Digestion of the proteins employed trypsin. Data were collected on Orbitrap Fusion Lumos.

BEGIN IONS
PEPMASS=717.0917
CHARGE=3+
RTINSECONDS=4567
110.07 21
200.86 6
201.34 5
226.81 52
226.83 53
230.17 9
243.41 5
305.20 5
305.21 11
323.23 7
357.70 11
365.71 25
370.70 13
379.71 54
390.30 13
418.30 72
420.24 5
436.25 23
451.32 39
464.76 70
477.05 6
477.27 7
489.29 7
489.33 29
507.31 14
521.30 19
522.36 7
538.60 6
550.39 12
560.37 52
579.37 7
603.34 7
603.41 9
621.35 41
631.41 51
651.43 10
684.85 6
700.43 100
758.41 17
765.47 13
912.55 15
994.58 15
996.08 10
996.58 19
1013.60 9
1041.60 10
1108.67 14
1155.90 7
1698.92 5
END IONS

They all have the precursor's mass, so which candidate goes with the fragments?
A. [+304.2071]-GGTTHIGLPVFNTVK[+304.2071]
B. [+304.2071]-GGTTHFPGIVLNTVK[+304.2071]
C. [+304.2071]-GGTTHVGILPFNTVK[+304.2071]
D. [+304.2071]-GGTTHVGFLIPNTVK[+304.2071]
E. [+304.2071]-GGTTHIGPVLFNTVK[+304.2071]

Selected: A, [+304.2071]-GGTTHIGLPVFNTVK[+304.2071].

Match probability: 99%
Assigned peaks: 464.76 = b7^2+; 379.71 = b5^2+; 621.35 = b4; 451.32 = y1; 436.25 = b6^2+; 110.07 = imm H; 521.30 = b8^2+; 758.41 = b5; 994.58 = y6-NH3; 912.55 = y5; 1108.67 = y7; 370.70 = b5-H2O^2+; 765.47 = y4; 550.39 = y2; 305.21 = cleaved tag; 1041.60 = b8; 651.43 = y3; 1013.60 = a8; 603.34 = b4-H2O